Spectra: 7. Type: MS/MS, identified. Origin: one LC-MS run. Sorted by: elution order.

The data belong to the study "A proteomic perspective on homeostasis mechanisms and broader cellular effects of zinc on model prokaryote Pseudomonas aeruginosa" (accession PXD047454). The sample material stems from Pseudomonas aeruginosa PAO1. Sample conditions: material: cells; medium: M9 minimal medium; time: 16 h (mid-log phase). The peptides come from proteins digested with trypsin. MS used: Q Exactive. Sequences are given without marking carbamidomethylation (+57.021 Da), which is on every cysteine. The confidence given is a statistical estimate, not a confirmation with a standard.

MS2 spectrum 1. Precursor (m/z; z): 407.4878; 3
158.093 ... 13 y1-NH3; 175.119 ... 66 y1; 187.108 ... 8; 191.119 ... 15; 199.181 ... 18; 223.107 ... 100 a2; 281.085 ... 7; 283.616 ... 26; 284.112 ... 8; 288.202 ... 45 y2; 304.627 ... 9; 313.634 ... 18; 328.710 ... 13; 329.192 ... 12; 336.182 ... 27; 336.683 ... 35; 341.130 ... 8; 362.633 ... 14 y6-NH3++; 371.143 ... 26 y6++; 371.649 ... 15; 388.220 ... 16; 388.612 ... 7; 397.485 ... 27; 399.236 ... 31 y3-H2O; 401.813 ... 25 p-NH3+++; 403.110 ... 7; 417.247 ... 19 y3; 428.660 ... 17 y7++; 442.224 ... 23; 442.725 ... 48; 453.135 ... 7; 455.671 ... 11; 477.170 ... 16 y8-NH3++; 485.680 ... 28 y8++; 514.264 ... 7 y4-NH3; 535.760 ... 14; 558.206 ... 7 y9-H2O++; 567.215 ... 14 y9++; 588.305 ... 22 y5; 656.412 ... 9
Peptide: SYNDDGNEIR + a calcium ion in place of two protons (+37.947 Da) (site open) 0.90
Protein's organism: Pseudomonas aeruginosa

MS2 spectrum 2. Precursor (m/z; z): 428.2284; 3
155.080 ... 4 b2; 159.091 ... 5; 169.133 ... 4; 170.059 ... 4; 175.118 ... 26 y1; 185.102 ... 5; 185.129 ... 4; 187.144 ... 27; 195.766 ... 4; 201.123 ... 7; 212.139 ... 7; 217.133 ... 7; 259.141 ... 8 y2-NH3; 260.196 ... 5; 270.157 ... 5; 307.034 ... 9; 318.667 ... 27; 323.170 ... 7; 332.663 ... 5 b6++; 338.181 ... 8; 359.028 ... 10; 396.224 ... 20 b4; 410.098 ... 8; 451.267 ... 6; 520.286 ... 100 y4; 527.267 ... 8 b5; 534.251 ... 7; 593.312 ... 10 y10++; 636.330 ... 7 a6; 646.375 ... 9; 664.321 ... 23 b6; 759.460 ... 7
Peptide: PGLQMHVPFTR 0.99
Error: -1.4 ppm; Protein's organism: Pseudomonas aeruginosa; Order taken from the database: L3-Q4, P8-T10

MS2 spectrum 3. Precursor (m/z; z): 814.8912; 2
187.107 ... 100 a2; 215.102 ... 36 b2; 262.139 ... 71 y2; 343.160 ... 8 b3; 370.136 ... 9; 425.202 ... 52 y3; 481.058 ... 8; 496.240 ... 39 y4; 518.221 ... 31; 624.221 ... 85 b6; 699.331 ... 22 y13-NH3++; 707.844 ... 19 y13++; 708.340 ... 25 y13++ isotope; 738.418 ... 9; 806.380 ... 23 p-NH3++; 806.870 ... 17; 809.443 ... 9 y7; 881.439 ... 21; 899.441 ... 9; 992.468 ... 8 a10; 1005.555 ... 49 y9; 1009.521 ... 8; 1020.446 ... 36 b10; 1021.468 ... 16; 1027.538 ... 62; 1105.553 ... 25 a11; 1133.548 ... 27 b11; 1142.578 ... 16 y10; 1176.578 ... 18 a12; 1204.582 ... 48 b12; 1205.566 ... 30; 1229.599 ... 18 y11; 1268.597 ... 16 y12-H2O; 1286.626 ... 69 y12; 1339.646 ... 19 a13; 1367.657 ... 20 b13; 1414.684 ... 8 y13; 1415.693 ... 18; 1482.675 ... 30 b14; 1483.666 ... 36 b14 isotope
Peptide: DVQGSDPVSLIAYDK with a sodium ion in place of a proton (+21.982 Da); the site is not settled 0.90
Protein's organism: Pseudomonas aeruginosa

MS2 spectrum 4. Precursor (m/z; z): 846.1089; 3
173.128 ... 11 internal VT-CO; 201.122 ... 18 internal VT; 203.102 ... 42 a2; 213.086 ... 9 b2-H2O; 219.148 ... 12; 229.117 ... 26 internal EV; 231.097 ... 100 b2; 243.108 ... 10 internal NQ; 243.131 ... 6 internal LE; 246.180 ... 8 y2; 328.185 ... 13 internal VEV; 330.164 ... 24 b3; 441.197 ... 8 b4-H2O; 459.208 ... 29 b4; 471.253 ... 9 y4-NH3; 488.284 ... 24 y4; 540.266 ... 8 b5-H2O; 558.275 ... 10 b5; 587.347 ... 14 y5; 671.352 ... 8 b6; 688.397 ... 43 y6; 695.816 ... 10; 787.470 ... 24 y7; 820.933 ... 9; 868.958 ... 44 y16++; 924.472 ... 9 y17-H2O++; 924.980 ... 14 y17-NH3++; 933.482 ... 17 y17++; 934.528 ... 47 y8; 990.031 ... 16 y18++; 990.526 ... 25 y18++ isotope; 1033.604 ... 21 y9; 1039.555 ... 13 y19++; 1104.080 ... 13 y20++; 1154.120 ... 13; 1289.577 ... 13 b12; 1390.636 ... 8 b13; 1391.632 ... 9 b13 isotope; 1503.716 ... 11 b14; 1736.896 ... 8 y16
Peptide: TEVEVLEPTGPDTLVFVTVNQVK with a sodium ion in place of a proton (+21.982 Da) (unlocalised) 0.90
Protein's organism: Pseudomonas aeruginosa

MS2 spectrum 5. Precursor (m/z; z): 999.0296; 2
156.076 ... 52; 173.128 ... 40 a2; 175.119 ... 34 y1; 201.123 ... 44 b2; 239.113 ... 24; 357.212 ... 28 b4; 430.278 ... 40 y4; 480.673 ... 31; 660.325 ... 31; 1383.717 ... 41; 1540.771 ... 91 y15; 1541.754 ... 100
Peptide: SIVGVGTGSTANFFIDALAR via the M+1 peak 0.90
Protein's organism: Pseudomonas aeruginosa; Order taken from the database: S1-I2, V3-G4, G6-D16, A17-A19

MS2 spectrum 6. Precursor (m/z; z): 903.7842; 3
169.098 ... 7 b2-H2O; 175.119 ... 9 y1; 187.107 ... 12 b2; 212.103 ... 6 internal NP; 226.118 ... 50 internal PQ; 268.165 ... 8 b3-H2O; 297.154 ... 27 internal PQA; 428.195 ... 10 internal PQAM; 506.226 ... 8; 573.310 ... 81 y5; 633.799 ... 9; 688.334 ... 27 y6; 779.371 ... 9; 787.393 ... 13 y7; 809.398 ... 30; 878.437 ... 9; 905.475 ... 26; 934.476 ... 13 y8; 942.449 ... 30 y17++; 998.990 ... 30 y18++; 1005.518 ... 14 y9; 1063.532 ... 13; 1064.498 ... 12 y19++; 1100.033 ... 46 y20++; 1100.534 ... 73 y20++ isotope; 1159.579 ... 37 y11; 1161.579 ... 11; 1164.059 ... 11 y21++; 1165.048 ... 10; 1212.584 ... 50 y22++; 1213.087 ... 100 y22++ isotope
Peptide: VSVPQAMLAFQELNPGAFVDGNINR + a sodium ion in place of a proton (+21.982 Da) (site open) 0.90
Protein's organism: Pseudomonas aeruginosa

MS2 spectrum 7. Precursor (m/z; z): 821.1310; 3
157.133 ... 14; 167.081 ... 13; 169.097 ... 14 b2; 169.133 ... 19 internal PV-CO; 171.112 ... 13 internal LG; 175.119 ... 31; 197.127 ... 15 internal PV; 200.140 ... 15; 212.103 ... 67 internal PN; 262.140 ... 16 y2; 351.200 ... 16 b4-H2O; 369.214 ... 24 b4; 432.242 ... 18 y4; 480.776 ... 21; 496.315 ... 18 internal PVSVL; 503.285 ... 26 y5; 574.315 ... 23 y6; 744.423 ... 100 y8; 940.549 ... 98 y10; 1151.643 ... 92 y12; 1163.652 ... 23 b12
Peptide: PASLPVSVLGLEFPNPVGLAAGLDK 0.90
Error: +3.4 ppm; Protein's organism: Pseudomonas aeruginosa; Order taken from the database: P1-A2, S3-L4, P5-E12, P14-N15, P16-V17, G18-L19, G22-L23, D24-K25